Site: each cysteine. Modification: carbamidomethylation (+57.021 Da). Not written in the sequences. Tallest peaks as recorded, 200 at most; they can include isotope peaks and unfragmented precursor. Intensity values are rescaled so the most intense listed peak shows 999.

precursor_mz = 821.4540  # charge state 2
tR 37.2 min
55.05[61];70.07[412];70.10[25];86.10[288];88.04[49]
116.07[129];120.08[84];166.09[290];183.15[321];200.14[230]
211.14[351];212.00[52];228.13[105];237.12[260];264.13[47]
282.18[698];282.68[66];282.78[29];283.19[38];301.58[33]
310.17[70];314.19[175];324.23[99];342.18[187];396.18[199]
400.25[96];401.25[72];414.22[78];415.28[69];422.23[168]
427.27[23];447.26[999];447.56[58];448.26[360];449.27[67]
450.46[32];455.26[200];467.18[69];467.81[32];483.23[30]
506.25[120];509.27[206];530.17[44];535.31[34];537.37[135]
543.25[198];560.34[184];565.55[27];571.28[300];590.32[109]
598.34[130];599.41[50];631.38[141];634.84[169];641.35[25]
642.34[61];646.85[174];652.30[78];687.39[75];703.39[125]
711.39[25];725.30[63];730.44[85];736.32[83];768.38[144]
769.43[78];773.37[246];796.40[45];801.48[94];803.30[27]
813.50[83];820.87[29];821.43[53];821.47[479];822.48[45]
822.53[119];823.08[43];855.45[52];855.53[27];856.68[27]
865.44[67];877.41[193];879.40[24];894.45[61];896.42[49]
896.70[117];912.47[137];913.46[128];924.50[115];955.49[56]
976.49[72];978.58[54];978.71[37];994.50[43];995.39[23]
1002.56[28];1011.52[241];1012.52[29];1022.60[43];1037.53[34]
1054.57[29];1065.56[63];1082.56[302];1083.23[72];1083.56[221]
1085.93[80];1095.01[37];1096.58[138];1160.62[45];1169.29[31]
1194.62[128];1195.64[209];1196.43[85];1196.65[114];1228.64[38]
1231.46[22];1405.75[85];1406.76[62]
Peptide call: NLNIWEAAVALPLAF 99%
Mods: none
Calculated monoisotopic mass: 1640.8926 Da
Error: +0.5 ppm
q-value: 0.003
Observed mass: 1640.893 Da
Cleavage: one end was not made by the enzyme
Order not shown by the fragments: N1-L2, E6-A7, P12-L13
Ions assigned: 166.09: y1 +F, 237.12: y2 +A, 447.26: y4 +PL, 560.34: y5 +L, 631.38: y6 +A, 730.44: y7 +V, 801.48: y8 +A, 228.13: b2 +NL, 342.18: b3 +N, 455.26: b4 +I, 641.35: b5 +W, 912.47: b8 +EAA, 1011.52: b9 +V, 1082.56: b10 +A, 1195.64: b11 +L, 1405.75: b13 +PL, 894.45: b8-H2O, 994.50: b9-NH3, 200.14: a2, 314.19: a3, 427.27: a4, 282.18: internal ALP, 543.25: internal NIWE, 70.07: imm. P, 86.10: imm. L/I, 120.08: imm. F, 448.26: y4 iso1, 1083.56: b10 iso1, 1406.76: b13 iso1

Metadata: The protease here was trypsin. Peptides were fragmented with CID.